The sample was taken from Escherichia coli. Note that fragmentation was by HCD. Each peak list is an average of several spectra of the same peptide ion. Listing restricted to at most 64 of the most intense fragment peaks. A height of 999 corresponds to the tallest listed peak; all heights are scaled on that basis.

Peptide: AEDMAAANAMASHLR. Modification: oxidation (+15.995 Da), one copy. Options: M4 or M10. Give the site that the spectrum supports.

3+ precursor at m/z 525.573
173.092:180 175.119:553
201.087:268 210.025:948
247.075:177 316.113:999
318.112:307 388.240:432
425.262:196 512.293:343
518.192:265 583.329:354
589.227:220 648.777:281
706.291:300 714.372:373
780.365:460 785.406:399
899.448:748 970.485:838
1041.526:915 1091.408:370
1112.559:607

Modification at M4 explains y8 at 899.448, y9 at 970.485 and y10 at 1041.526; modification at M10 does not. The site is M4, that is, AEDM[Oxidation]AAANAMASHLR.

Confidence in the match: 0.99
Assignments:
173.09	a2
175.12	y1
201.09	b2
316.11	b3
425.26	y3
512.29	y4
583.33	y5
714.37	y6
785.41	y7
899.45	y8
970.49	y9
1041.53	y10
1112.56	y11